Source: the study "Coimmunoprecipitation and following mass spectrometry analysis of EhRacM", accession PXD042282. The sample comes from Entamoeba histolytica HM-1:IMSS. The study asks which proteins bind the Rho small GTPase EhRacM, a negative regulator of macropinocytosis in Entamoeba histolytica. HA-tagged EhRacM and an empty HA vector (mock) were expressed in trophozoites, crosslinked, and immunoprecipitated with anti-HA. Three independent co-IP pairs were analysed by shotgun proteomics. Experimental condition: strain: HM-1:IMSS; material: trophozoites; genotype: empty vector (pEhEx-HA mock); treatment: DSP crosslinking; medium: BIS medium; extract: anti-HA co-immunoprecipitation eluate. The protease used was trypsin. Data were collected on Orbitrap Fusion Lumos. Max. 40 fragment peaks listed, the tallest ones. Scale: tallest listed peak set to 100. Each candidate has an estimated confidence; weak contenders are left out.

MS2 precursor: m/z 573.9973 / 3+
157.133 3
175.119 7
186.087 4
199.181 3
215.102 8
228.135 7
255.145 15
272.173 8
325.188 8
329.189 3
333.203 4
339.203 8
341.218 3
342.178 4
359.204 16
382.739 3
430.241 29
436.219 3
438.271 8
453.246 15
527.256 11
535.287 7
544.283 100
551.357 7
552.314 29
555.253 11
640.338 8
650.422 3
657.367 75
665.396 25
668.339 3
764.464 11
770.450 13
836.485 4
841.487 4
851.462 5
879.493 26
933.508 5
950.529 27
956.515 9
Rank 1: NPIQVLVDAIINASPR
Certainty: 0.99
Alternatives: none in contention
Molecular formula: C76H130N22O23
Monoisotopic mass: 1718.9679 Da
Mass error: +1.2 ppm
Intensity explained: 93%
Cleavages seen: 13 of 15
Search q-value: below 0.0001
Measured neutral mass: 1718.970 Da
Order taken from the database: N1-I3
Explained peaks: y1+ (175.119) | NA internal (186.087) | VD internal (215.102) | QV internal (228.135) | y2-NH3+ (255.145) | y2+ (272.173) | b3+ (325.188) | y6++ (329.189) | PIQ internal (339.203) | IQV internal (341.218) | y3-NH3+ (342.178) | y3+ (359.204) | y4+ (430.241) | b4-NH3+ (436.219) | PIQV internal (438.271) | b4+ (453.246) | y5-NH3+ (527.256) | b5-NH3+ (535.287) | y5+ (544.283) | PIQVL internal (551.357) | b5+ (552.314) | y6-NH3+ (640.338) | PIQVLV internal (650.422) | y6+ (657.367) | b6+ (665.396) | b7+ (764.464) | y7+ (770.450) | y8+ (841.487) | b8+ (879.493) | b9-NH3+ (933.508) | b9+ (950.529) | y9+ (956.515)